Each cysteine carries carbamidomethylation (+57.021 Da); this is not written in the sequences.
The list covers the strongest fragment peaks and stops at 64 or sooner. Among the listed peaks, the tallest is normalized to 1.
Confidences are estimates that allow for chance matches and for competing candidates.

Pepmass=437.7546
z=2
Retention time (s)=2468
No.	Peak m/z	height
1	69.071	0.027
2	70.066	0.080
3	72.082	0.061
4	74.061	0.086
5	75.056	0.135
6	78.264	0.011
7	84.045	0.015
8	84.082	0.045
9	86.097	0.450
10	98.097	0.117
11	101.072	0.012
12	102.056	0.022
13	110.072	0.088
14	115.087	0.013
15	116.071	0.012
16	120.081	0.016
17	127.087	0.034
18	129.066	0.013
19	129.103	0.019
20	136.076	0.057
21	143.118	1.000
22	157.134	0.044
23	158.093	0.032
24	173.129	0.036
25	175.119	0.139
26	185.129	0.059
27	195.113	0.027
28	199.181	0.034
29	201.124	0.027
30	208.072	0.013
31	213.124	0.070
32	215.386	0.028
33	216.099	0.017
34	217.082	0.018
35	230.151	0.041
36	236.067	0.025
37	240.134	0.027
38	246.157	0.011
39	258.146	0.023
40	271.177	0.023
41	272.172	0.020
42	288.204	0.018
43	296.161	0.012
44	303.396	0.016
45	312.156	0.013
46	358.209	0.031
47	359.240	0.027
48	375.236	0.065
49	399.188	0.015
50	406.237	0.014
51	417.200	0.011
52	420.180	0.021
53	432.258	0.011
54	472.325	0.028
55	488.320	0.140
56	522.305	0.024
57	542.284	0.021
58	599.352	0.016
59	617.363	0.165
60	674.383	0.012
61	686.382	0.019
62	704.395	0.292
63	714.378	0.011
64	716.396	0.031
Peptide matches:
* ISGEILRS (highly likely, 95%)
Mods: none | Elemental formula: C37H67N11O13 | Matched intensity: 27% | Cleavages seen: 4 of 7 | Peptide ends: one end was not made by the enzyme | Order not fixed by the main ion series: I1-S2, L6-S8
Peak annotations:
  375.236 y3
  488.320 y4
  617.363 y5
  674.383 y6
  201.124 b2
  258.146 b3
  358.209 y3-NH3
  599.352 y5-H2O
  240.134 b3-H2O
  173.129 a2
  230.151 a3
  84.045 immonium E-H2O
  86.097 immonium L/I
  102.056 immonium E

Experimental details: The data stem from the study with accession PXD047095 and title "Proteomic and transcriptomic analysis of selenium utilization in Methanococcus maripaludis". Sample origin: Methanococcus maripaludis. Conditions of this sample: strain: JJ (DSM 2067); genome: CP026606; material: cells; medium: McSe medium. The protease used was trypsin. Instrument: Q Exactive (fragmentation by HCD).